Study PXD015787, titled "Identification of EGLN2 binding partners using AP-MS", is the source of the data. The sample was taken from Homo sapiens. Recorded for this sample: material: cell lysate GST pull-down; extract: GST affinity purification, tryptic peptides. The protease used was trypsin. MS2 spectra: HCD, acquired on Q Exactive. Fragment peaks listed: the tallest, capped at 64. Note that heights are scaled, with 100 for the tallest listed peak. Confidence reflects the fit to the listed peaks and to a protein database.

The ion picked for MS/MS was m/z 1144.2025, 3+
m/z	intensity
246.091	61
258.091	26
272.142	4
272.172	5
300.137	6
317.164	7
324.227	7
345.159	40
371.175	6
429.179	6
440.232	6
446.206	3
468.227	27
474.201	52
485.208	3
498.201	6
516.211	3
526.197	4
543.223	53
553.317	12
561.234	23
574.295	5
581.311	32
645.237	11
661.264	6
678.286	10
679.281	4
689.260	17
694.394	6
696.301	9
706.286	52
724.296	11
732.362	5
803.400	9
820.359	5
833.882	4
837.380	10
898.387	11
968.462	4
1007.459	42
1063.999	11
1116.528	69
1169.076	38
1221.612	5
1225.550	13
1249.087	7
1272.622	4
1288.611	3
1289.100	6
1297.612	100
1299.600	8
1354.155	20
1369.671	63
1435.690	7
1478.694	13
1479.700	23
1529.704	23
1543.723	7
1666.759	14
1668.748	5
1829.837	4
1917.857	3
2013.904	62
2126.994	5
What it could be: {"[Carbamidomethyl]-MGVESYLPC[Carbamidomethyl]PLLPSYHC[Carbamidomethyl]PGVPSEASAGSGTPR": 0.75}
Neutral mass: 3429.586 Da
Ions assigned:
246.091	61	b2
258.091	26	internal PC[Carbamidomethyl]
272.142	4	?
272.172	5	y2
300.137	6	?
317.164	7	a3
324.227	7	internal PLL
345.159	40	b3
371.175	6	internal LPC[Carbamidomethyl]
429.179	6	?
440.232	6	?
446.206	3	a4
468.227	27	internal LPC[Carbamidomethyl]P
474.201	52	b4
485.208	3	?
498.201	6	?
516.211	3	?
526.197	4	?
543.223	53	b5-H2O
553.317	12	?
561.234	23	b5
574.295	5	y6
581.311	32	internal PC[Carbamidomethyl]PLL
645.237	11	?
661.264	6	?
678.286	10	?
679.281	4	?
689.260	17	?
694.394	6	?
696.301	9	a6
706.286	52	b6-H2O
724.296	11	b6
732.362	5	y8
803.400	9	y9
820.359	5	?
833.882	4	y17++
837.380	10	b7
898.387	11	?
968.462	4	?
1007.459	42	y20++
1063.999	11	y21++
1116.528	69	y12
1169.076	38	y23++
1221.612	5	?
1225.550	13	?
1249.087	7	y24++
1272.622	4	y14
1288.611	3	y25-H2O++
1289.100	6	y25-NH3++
1297.612	100	y25++
1299.600	8	?
1354.155	20	y26++
1369.671	63	y15
1435.690	7	y27++
1478.694	13	?
1479.700	23	?
1529.704	23	y16
1543.723	7	y29++
1666.759	14	y17
1668.748	5	?
1829.837	4	y18
1917.857	3	?
2013.904	62	y20
2126.994	5	y21